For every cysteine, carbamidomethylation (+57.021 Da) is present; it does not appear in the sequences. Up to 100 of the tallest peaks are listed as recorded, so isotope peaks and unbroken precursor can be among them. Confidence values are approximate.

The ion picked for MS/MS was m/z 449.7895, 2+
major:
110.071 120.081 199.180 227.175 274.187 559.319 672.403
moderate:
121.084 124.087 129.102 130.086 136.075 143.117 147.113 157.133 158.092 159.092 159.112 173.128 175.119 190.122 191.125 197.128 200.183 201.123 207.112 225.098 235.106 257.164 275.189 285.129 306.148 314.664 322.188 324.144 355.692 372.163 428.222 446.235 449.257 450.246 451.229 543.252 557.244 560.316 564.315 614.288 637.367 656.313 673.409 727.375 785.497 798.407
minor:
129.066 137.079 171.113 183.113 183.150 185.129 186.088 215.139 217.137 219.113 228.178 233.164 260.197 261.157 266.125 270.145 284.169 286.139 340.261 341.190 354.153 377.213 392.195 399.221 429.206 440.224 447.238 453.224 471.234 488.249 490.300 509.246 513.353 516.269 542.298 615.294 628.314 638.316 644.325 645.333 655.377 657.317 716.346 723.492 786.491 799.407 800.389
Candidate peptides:
- LIILGDVR	possible, 60%
- ILILQGNK	possible, 40%
The fragments do not clearly separate these candidates.
Neutral mass: 897.564 Da
Peak annotations under the best match:
internal LG-CO	143.12
y1-NH3	158.09
internal LG	171.11
y1	175.12
a2	199.18
a2 isotope	200.18
b2	227.18
b2 isotope	228.18
y2-NH3	257.16
y2	274.19
y2 isotope	275.19
internal LGD	286.14
b3	340.26
internal ILGD	399.22
y4-H2O	428.22
y4-NH3	429.21
y4	446.24
y4 isotope	447.24
y5-NH3	542.30
y5	559.32
y6-NH3	655.38
y6	672.40
y6 isotope	673.41
Another precursor seems to contribute: LSLSFALADGSHK/3 at m/z 449.24, with y1 147.11, b2 201.12, y2 284.17, y5 543.25, y6 614.29, y7 727.38, y8 798.41

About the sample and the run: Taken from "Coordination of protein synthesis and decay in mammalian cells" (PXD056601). Sample from Mus musculus. Enzyme: trypsin. The instrument in this experiment was Orbitrap Exploris 480; ions were fragmented by HCD.